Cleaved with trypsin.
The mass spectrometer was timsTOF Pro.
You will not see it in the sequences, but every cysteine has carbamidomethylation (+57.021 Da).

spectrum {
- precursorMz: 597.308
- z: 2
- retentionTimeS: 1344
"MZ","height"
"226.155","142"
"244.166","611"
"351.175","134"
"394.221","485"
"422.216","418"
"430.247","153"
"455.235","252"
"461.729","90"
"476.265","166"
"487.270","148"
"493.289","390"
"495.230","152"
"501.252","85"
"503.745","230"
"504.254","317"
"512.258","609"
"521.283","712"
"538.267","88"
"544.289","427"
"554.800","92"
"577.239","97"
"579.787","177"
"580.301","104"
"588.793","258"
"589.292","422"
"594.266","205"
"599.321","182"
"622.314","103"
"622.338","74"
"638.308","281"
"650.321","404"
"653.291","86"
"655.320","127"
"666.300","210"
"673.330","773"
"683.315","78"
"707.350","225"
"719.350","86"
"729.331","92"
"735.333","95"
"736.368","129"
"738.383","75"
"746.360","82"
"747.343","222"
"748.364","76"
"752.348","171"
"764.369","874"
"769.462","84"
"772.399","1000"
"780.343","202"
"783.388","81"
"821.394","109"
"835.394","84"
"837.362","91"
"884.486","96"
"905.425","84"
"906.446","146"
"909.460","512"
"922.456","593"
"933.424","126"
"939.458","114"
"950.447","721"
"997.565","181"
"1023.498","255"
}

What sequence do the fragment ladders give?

The precursor at m/z 597.308 with charge 2+ has a neutral mass of 1192.601 Da.

Reading the y ions from the C-terminus, with water plus a proton (19.018) as the start:
y2 244.166: +225.148 = a gap that could be K + P
y3 430.247: +186.081 = W
y4 487.270: +57.023 = G
y5 544.289: +57.019 = G
y6 673.330: +129.041 = E
y7 772.399: +99.069 = V
y8 909.460: +137.061 = H
y9 1023.498: +114.038 = N
How far from the last y ion to MH+? 170.11 = a gap that could be A + V, or G + L/I

b series from the N-terminal end, starting value H+ (1.007):
b 422.216: +421.209 = an unresolved gap
b 521.283: +99.067 = V
b 650.321: +129.038 = E
b 707.350: +57.029 = G
b 764.369: +57.019 = G
b 950.447: +186.078 = W
Subtract the last b ion from the whole peptide (MH+, less water): 225.15 = a gap that could be K + P

These steps get as far as [170.11 Da]NHVEGGW[225.148 Da], leaving the gaps open.

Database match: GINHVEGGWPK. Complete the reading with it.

GI weighs 170.106, for the gap of 170.11.
PK weighs 225.148, for the gap of 225.148.
The peptide's calculated mass is 1192.599 Da.

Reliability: 99%
Fragment ions:
- 226.155: y2-H2O
- 244.166: y2
- 394.221: a4
- 422.216: b4
- 430.247: y3
- 455.235: y8++
- 487.270: y4
- 493.289: a5
- 503.745: y9-NH3++
- 504.254: b5-NH3
- 512.258: y9++
- 521.283: b5
- 544.289: y5
- 588.793: precursor-NH3++
- 650.321: b6
- 655.320: y6-H2O
- 673.330: y6
- 707.350: b7
- 746.360: b8-H2O
- 747.343: b8-NH3
- 764.369: b8
- 772.399: y7
- 909.460: y8
- 922.456: a9
- 933.424: b9-NH3
- 950.447: b9
- 1023.498: y9